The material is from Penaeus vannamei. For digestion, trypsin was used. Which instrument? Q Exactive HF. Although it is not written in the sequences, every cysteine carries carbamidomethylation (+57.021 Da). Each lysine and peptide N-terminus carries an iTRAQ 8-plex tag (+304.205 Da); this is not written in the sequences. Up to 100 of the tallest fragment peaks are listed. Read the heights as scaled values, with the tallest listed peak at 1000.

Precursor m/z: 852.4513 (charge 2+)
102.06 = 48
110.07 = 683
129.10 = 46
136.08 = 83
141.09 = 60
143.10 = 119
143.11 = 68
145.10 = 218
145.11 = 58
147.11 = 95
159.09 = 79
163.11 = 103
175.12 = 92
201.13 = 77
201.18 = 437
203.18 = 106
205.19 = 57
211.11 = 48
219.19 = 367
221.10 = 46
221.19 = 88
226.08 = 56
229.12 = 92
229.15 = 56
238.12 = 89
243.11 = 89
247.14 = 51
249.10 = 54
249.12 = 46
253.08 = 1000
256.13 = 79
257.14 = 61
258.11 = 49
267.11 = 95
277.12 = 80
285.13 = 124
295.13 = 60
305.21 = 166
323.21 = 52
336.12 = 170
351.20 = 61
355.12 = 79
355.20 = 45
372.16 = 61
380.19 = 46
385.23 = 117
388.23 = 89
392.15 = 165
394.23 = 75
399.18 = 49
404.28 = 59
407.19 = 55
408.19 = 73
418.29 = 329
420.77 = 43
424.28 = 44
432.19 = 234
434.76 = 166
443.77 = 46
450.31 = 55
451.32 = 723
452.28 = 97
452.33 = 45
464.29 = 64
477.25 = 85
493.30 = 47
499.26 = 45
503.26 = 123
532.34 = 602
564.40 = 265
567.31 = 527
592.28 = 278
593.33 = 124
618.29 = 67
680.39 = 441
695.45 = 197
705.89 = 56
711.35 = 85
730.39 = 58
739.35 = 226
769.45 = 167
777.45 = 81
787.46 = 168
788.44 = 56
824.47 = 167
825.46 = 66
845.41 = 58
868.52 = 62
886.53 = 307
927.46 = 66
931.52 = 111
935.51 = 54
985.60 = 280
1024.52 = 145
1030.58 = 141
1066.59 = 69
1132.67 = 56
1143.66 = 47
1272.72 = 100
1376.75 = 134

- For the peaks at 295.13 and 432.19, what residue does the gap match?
  Here the gap is 137.06, a match for histidine (H) with its residue mass of 137.06.

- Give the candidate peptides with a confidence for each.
    FDLPPGVLEHFE, probability 0.99

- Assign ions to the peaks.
  102.06 = immonium E | 110.07 = immonium H | 277.12 = y2-H2O | 295.13 = y2 | 305.21 = whole tag | 351.20 = int(PPGV) | 380.19 = int(LEH) | 424.28 = a1 | 432.19 = y3 | 452.28 = b1 | 464.29 = int(PPGVL) | 567.31 = b2 | 593.33 = int(PPGVLE) | 680.39 = b3 | 777.45 = b4 | 927.46 = y8 | 931.52 = b6 | 1024.52 = y9 | 1030.58 = b7 | 1143.66 = b8 | 1272.72 = b9

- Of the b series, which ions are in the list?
  b1, b2, b3, b4, b6, b7, b8 and b9.

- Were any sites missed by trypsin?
  No site was missed.